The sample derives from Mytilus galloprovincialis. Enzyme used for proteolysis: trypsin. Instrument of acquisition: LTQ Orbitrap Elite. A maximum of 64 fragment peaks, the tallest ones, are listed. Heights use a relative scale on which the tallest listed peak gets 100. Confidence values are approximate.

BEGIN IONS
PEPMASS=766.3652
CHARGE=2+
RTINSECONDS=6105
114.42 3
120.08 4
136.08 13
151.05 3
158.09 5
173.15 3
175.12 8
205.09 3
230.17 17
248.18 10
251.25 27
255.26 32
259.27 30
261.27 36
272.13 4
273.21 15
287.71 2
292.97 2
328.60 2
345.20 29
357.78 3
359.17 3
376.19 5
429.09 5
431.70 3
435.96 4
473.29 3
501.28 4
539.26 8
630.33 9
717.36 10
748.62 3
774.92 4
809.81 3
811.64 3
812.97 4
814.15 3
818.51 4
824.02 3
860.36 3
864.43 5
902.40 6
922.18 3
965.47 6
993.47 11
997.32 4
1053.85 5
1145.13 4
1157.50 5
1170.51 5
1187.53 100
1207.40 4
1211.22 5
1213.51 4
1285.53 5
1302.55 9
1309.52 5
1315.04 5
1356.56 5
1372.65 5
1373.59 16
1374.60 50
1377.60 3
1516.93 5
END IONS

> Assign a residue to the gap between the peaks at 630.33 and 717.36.
The residue matching the gap of 87.03 is serine (S), residue mass 87.03.

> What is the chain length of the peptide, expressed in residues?
A total of 12 residues.

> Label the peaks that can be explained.
175.12 = y1 +R | 376.19 = y4 +SGG | 539.26 = y5 +Y | 902.40 = y8 +SFE | 1187.53 = y11 +GVE | 345.20 = b1 +[TMT6plex]-N[Deamidated] | 501.28 = b3 +GV | 630.33 = b4 +E | 717.36 = b5 +S | 864.43 = b6 +F | 993.47 = b7 +E | 158.09 = y1-NH3 | 272.13 = y3-NH3 | 359.17 = y4-NH3 | 1170.51 = y11-NH3 | 473.29 = a3 | 965.47 = a7 | 120.08 = Imm-F | 136.08 = Imm-Y | 230.17 = intact tag

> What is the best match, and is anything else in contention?
#1 [TMT6plex]-N[Deamidated]GVESFEYSGGR	0.99